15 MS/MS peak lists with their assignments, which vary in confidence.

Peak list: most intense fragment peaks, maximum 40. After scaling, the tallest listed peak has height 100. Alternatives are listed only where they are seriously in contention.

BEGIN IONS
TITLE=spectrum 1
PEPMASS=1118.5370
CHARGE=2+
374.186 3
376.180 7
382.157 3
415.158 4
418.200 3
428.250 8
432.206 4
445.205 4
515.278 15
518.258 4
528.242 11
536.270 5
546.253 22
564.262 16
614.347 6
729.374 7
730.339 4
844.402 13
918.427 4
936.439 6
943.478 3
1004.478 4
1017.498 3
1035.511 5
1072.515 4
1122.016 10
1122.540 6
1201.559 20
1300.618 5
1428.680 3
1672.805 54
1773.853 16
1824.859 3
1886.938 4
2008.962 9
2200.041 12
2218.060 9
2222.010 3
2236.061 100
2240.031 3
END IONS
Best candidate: IDFSTPFQVEEVDDVSPSPK
Probability correct: 99%
Could also be: none in contention
Modified residues: none; Formula: C100H150N22O36; Theoretical neutral mass: 2235.0583 Da
Identified fragments: {"b3": 376.180, "y4": 428.250, "b4-H2O": 445.205, "y5": 515.278, "y10-NH3 2+": 528.242, "a5": 536.270, "b5-H2O": 546.253, "b5": 564.262, "y6": 614.347, "y7": 729.374, "internal PFQVEE": 730.339, "y8": 844.402, "b8-H2O": 918.427, "b8": 936.439, "y9": 943.478, "y18 2+": 1004.478, "b9-H2O": 1017.498, "b9": 1035.511, "y10": 1072.515, "y11": 1201.559, "y12": 1300.618, "y13": 1428.680, "y15": 1672.805, "y16": 1773.853, "p": 2236.061}

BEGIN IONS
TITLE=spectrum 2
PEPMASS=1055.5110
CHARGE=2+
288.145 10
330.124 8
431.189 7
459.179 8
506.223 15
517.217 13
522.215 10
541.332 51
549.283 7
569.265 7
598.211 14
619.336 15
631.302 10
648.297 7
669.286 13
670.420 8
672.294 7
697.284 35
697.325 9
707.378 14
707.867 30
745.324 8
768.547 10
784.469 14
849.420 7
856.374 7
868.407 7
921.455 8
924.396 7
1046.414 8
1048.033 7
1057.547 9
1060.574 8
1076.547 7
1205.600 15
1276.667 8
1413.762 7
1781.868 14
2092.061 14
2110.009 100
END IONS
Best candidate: DDVFGYPQQFEDKPPLSK
Probability correct: 90%
Could also be: none in contention
Modified residues: none; Formula: C97H140N22O31; Theoretical neutral mass: 2109.0055 Da
Identified fragments: {"b3": 330.124, "b4-H2O": 459.179, "y5": 541.332, "b6": 697.284, "y12 2+": 707.378, "internal PQQFED": 745.324, "y7": 784.469, "y9": 1060.574, "y12": 1413.762}

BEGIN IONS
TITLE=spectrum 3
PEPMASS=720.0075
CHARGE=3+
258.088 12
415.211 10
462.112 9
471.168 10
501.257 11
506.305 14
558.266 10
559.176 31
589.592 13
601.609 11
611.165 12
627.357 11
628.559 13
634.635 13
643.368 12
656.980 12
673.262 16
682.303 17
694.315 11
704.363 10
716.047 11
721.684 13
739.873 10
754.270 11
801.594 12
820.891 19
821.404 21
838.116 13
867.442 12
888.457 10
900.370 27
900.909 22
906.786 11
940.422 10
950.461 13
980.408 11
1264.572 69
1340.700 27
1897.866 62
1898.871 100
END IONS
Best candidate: LFPC(cam)ADDLLDMHSHFLAR
Probability correct: 90%
Could also be: none in contention
Modified residues: carbamidomethylation on C4; Formula: C96H144N26O27S2; Theoretical neutral mass: 2157.0136 Da
Identified fragments: {"y4": 506.305, "internal PC(cam)ADD": 559.176, "y5": 643.368, "y14 2+": 820.891, "y7": 867.442, "y15 2+": 900.909, "y16-H2O 2+": 940.422, "y16": 1897.866, "y16 isotope": 1898.871}

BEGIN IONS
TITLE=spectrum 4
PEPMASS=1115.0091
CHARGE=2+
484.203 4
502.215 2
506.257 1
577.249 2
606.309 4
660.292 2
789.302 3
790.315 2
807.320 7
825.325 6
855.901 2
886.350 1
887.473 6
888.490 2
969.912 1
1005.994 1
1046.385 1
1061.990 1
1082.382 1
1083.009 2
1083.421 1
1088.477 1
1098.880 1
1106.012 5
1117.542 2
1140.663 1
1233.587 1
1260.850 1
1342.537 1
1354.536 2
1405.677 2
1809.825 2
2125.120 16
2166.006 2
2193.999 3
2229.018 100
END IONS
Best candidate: ESTTTGTM(ox)PC(cam)PYPALTTEQK
Probability correct: 60%
Could also be: none in contention
Identified fragments: {"b5-H2O": 502.215, "b6": 577.249, "y5": 606.309, "b7-H2O": 660.292, "b8-H2O": 807.320, "b8": 825.325, "y8": 887.473, "p-CH4SO 2+": 1083.009, "p-H2O 2+": 1106.012, "b12": 1342.537, "p": 2229.018}

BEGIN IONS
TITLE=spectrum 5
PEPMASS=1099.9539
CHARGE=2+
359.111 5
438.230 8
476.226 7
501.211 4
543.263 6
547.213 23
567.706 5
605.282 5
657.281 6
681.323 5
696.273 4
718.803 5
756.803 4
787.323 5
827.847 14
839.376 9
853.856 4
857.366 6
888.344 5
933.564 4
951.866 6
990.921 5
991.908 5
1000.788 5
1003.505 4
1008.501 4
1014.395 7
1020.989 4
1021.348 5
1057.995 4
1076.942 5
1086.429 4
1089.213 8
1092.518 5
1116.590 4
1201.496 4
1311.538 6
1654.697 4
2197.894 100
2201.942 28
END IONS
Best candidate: AVESC(cam)PDEEEDVFSEAEEK
Probability correct: 90%
Could also be: none in contention
Modified residues: carbamidomethylation on C5; Formula: C90H135N21O41S; Theoretical neutral mass: 2197.8845 Da
Identified fragments: {"y4": 476.226, "b5": 547.213, "y5": 605.282, "y7": 839.376, "b8": 888.344, "y11": 1311.538}

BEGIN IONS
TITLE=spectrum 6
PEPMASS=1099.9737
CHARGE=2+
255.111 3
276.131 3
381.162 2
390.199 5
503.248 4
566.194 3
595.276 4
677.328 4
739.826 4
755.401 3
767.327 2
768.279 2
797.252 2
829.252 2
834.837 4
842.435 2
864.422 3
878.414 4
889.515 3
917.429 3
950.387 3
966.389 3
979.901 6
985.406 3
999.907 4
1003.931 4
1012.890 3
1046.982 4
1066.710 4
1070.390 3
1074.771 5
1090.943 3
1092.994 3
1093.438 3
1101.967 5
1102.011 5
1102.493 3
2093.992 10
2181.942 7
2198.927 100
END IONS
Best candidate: KDC(cam)C(cam)YSIHQMAQMGVGEGK
Probability correct: 60%
Could also be: none in contention
Identified fragments: {"y4": 390.199, "y7": 677.328, "b6-NH3": 797.252}

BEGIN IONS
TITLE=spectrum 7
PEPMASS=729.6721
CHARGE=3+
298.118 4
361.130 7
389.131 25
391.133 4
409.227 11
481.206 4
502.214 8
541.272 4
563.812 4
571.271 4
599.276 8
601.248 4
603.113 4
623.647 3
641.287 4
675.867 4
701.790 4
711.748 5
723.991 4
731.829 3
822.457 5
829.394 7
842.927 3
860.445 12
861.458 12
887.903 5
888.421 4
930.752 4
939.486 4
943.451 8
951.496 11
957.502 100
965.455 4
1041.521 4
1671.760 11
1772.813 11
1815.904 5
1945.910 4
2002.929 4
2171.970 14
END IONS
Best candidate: WDLTGFEEEEEAVKDHPR
Probability correct: 90%
Could also be: none in contention
Modified residues: none; Formula: C96H139N25O34; Theoretical neutral mass: 2185.9916 Da
Identified fragments: {"y3": 409.227, "p-NH3 3+": 723.991, "y7": 822.457, "y16 2+": 943.451, "y8": 951.496, "y14": 1671.760, "y15": 1772.813}

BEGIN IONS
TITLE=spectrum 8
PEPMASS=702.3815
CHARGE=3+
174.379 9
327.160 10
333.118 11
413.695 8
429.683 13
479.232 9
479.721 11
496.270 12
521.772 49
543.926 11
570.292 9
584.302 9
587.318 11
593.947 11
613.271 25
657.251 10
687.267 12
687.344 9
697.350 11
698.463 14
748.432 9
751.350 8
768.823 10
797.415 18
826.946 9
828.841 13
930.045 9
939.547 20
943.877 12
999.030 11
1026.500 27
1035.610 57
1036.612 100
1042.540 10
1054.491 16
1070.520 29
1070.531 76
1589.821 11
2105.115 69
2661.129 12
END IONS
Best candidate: PQTDKQVC(cam)IPPELPELLK
Probability correct: 90%
Could also be: none in contention
Modified residues: carbamidomethylation on C8; Formula: C94H157N23O29S; Theoretical neutral mass: 2104.1238 Da
Identified fragments: {"b3": 327.160, "b8 2+": 479.232, "b5": 570.292, "b10 2+": 584.302, "b12 2+": 697.350, "b7": 797.415, "y9": 1035.610, "a9": 1042.540, "b9": 1070.531}

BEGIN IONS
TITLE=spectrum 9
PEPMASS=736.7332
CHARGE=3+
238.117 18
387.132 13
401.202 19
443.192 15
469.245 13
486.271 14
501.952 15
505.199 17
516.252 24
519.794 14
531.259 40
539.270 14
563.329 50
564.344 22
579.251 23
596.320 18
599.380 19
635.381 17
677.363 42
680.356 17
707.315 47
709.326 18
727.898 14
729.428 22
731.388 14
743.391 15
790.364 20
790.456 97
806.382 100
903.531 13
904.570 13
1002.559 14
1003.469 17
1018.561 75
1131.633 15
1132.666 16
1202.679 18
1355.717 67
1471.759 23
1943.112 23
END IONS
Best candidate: QQM(ox)VFGVVTAIDLLNFVAAR
Probability correct: 90%
Could also be: none in contention
Modified residues: oxidation on M3; Formula: C100H162N26O28S; Theoretical neutral mass: 2207.1773 Da
Identified fragments: {"b3-NH3": 387.132, "internal TAID": 401.202, "y5": 563.329, "y6": 677.363, "b6": 707.315, "y7": 790.456, "b7": 806.382, "y8": 903.531, "y9": 1018.561, "y10": 1131.633, "y11": 1202.679}

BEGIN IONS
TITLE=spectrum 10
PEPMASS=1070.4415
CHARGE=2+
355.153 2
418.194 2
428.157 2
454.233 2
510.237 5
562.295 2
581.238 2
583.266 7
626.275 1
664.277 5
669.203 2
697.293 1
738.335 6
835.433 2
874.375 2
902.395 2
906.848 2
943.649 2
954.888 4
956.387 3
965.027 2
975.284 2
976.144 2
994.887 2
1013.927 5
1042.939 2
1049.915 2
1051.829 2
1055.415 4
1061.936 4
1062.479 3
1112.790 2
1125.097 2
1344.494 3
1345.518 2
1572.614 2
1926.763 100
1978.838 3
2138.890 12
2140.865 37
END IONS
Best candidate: NVPQEDIC(cam)EDSDIDGDYR
Probability correct: 90%
Could also be: none in contention
Modified residues: carbamidomethylation on C8; Formula: C86H130N24O38S; Theoretical neutral mass: 2138.8699 Da
Identified fragments: {"y4": 510.237, "y6": 738.335, "y15-NH3 2+": 906.848, "y16-H2O 2+": 954.888, "y9": 1055.415, "p-NH3 2+": 1061.936, "y11": 1344.494, "y13": 1572.614, "y16": 1926.763}

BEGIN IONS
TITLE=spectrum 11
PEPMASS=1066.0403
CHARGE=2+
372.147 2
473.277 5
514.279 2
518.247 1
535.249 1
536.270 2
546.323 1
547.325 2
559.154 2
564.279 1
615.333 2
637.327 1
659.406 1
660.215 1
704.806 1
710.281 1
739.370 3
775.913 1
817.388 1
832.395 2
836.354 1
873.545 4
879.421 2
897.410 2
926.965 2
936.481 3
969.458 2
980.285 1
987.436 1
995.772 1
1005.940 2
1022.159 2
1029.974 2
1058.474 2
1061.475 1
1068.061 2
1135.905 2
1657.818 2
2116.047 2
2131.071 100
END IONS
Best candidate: KVC(cam)IDSEHSSDTLLATLNK
Probability correct: 90%
Could also be: none in contention
Modified residues: carbamidomethylation on C3; Formula: C89H151N25O33S; Theoretical neutral mass: 2130.0627 Da
Identified fragments: {"y5": 546.323, "y6": 659.406, "b7": 832.395, "y8": 873.545, "b16 2+": 879.421, "b17-H2O 2+": 926.965, "b8": 969.458, "p": 2131.071}

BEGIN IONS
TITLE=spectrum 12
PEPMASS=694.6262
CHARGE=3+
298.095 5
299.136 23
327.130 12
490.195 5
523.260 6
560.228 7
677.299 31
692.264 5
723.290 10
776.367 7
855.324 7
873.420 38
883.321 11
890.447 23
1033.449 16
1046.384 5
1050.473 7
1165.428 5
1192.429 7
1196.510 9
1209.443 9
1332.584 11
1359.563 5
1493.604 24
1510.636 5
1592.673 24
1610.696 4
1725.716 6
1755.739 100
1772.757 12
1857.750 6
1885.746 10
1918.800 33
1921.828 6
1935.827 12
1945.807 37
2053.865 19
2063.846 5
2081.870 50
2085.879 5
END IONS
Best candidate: YYYGVEETEDESDAQQR
Probability correct: 40%
Could also be: none in contention
Identified fragments: {"a2": 299.136, "b3": 490.195, "y14": 1592.673, "y15": 1755.739, "y16": 1918.800, "p": 2081.870}

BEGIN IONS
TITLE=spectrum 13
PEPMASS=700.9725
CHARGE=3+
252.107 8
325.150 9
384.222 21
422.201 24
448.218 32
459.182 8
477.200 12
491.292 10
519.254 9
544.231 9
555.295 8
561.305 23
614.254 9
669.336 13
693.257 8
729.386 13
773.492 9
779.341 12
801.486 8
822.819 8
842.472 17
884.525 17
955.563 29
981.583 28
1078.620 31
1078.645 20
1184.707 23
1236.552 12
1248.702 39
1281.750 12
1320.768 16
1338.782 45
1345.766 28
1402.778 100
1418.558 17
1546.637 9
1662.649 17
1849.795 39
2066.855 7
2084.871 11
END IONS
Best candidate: NHPESYHSYMWNNFFK
Probability correct: 90%
Could also be: none in contention
Modified residues: none; Formula: C98H125N25O26S; Theoretical neutral mass: 2099.8948 Da
Identified fragments: {"b2": 252.107, "y4": 555.295, "y5": 669.336, "y9": 1236.552, "b12": 1546.637, "y14": 1849.795}

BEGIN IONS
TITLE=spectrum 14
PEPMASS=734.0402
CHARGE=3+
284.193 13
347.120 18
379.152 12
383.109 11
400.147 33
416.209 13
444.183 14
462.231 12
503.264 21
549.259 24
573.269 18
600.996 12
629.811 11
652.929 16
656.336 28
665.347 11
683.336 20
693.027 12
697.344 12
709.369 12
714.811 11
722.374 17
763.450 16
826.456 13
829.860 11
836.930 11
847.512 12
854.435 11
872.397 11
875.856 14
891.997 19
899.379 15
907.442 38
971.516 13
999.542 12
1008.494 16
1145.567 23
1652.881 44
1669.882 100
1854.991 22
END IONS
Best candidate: DSGSALGLGIALHTPC(cam)YAQIR
Probability correct: 90%
Could also be: none in contention
Modified residues: carbamidomethylation on C16; Formula: C95H154N28O30S; Theoretical neutral mass: 2199.1106 Da
Identified fragments: {"b4": 347.120, "b5-H2O": 400.147, "y9 2+": 573.269, "y10 2+": 629.811, "y11-H2O 2+": 656.336, "y11 2+": 665.347, "b8-H2O": 683.336, "y15-H2O 2+": 826.456, "y16 2+": 891.997, "y7": 907.442, "y19 2+": 999.542, "y8": 1008.494, "y9": 1145.567, "y15-NH3": 1652.881, "y15": 1669.882}

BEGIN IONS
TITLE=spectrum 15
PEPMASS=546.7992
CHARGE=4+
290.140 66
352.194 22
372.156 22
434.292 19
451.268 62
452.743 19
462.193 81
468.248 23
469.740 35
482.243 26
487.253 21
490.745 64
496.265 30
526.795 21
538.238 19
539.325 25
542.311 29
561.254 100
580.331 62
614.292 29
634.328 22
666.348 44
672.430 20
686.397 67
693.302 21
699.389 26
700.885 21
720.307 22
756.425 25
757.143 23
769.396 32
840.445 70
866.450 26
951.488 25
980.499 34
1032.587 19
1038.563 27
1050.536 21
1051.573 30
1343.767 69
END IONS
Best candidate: ITHVQFNPIHPIIIVGDDR
Probability correct: 90%
Could also be: none in contention
Modified residues: none; Formula: C100H158N28O27; Theoretical neutral mass: 2183.1851 Da
Identified fragments: {"b3": 352.194, "b4": 451.268, "y4": 462.193, "p-H2O 4+": 542.311, "y5": 561.254, "b11-NH3 2+": 634.328, "b12 2+": 699.389, "b7": 840.445}

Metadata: Sample source (organism): Mus musculus. Proteolysis: trypsin. The peptides were measured on timsTOF Pro. Fragments with a clear isotope pattern were recalculated as singly charged ions.